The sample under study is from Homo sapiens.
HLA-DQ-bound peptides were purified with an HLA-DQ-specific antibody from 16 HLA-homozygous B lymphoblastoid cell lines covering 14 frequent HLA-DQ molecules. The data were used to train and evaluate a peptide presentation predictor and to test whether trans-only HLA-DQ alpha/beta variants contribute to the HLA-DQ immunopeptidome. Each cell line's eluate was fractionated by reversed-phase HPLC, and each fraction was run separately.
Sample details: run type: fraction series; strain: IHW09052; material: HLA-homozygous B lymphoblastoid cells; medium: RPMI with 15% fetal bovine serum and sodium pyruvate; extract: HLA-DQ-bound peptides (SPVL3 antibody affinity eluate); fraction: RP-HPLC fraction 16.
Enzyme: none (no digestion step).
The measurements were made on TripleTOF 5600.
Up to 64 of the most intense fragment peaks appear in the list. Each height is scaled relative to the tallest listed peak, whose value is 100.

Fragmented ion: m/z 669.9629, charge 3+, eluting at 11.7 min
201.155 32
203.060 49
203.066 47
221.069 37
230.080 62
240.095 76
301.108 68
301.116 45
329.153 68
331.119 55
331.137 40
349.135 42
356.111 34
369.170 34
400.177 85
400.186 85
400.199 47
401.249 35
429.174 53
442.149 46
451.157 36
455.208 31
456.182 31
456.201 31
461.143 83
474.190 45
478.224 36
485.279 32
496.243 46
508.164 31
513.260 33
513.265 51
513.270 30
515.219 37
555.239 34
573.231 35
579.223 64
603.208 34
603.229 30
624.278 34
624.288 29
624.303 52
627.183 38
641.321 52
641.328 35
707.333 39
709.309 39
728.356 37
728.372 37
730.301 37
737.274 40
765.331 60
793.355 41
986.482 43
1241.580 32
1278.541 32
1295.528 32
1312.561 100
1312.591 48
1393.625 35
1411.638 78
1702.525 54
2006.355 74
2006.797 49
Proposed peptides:
1) VDNALQSGNSQESVTEQDS, probability 0.99
Modified residues: none | Formula: C78H126N24O38 | Share of listed intensity explained: 36% | Neutral mass: 2006.867 Da
Peak labels:
* 221.069 = y2
* 349.135 = y3
* 579.223 = y5
* 765.331 = y7
* 329.153 = b3
* 400.186 = b4
* 513.265 = b5
* 641.328 = b6
* 728.356 = b7
* 986.482 = b10
* 203.066 = y2-H2O
* 331.119 = y3-H2O
* 461.143 = y4-NH3
* 496.243 = b5-NH3
* 624.303 = b6-NH3
* 1312.591 = b13-H2O
* 1411.638 = b14-H2O
* 485.279 = a5
* 301.116 = internal DNA
* 474.190 = internal TEQD